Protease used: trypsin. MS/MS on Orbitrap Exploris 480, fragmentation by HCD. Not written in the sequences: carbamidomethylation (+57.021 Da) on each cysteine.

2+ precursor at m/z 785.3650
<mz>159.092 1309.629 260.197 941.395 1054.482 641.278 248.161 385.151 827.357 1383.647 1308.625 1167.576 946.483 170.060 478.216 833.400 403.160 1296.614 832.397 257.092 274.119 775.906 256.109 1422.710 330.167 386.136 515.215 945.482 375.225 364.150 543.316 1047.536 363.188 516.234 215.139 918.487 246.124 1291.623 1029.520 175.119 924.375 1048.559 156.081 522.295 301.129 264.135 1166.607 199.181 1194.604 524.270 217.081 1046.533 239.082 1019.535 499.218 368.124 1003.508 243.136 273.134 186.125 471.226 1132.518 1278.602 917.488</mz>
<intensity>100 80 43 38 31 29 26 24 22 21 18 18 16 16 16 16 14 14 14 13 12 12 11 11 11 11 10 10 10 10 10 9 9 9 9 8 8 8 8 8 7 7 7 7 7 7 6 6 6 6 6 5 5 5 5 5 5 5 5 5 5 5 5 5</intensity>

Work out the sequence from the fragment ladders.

Precursor record: m/z 785.3650 | charge 2+ | neutral mass 1568.715 Da.

Here is the y series, read from the C-terminus and starting from water plus a proton (19.018):
y2 248.161: +229.143 = a mass that would fit K + T
y3 363.188: +115.027 = D
y4 478.216: +115.028 = D
y5 641.278: +163.062 = Y
y6 827.357: +186.079 = W
y7 941.395: +114.038 = N
y8 1054.482: +113.087 = L/I
y9 1167.576: +113.094 = L/I
y10 1296.614: +129.038 = E
y11 1383.647: +87.033 = S
How far from the last y ion to MH+? 186.08 = W

b-ion ladder, read starting at the N-terminus, from a single proton (1.007):
b2 274.119: +273.112 = a mass that would fit C(+57.02) + L/I, or S + W
b3 403.160: +129.041 = E

What the steps support is WSELLNWYDD{229.143}; they leave the rest open. Mass does not tell L from I, so L stands for either.

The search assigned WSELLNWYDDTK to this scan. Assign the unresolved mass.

TK accounts for the 229.143 gap (calc. 229.143).
The whole peptide comes to 1568.715 Da, against 1568.715 measured.

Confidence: 0.99
Identified fragments:
mz,ion
159.09,Imm-W
941.40,y7
1054.48,y8
641.28,y5
248.16,y2
385.15,b3-H2O
827.36,y6
1383.65,y11
1167.58,y9
478.22,y4
403.16,b3
1296.61,y10
274.12,b2
256.11,b2-H2O
330.17,SEL internal
363.19,y3
215.14,EL-CO internal
246.12,a2
924.38,y7-NH3
301.13,NW internal
217.08,SE internal
243.14,EL internal
273.13,NW-CO internal
1278.60,y10-H2O
Probably co-isolated: ERNDLGFLTFDLK [z=2] - y2 260.20, y3 375.23, y4 522.30, b7 832.40, b8 945.48, b9 1046.53, b11 1308.63